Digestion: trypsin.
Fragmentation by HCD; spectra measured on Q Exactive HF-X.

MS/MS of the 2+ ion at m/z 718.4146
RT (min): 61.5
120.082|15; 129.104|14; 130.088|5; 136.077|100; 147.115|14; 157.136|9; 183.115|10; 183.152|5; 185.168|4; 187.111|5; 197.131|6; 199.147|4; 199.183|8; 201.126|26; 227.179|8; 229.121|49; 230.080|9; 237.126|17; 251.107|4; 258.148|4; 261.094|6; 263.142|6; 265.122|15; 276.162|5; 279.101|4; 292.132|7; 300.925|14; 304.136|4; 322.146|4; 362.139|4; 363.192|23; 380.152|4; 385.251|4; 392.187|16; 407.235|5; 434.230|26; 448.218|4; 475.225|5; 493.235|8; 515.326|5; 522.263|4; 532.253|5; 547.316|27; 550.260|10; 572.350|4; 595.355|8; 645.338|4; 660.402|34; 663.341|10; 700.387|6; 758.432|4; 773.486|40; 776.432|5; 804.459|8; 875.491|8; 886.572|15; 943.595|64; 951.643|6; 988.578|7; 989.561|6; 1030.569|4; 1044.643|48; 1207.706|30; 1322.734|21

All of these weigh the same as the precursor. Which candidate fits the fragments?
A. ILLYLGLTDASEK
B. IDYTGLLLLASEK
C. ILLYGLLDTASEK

B.

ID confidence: confident, 99%
Fragment annotation:
- 147.115: y1
- 276.162: y2
- 363.192: y3
- 434.230: y4
- 547.316: y5
- 660.402: y6
- 773.486: y7
- 886.572: y8
- 943.595: y9
- 1044.643: y10
- 1207.706: y11
- 1322.734: y12
- 229.121: b2
- 392.187: b3
- 493.235: b4
- 550.260: b5
- 663.341: b6
- 776.432: b7
- 129.104: y1-H2O
- 130.088: y1-NH3
- 258.148: y2-H2O
- 595.355: y11-H2O++
- 475.225: b4-H2O
- 645.338: b6-H2O
- 201.126: a2
- 522.263: a5
- 199.183: int(LL-CO)
- 227.179: int(LL)
- 237.126: int(YT-CO)
- 251.107: int(DY-CO)
- 265.122: int(YT)
- 279.101: int(DY)
- 304.136: int(YTG-H2O)
- 322.146: int(YTG)
- 362.139: int(DYT-H2O)
- 380.152: int(DYT)
- 385.251: int(TGLL)
- 136.077: Imm-Y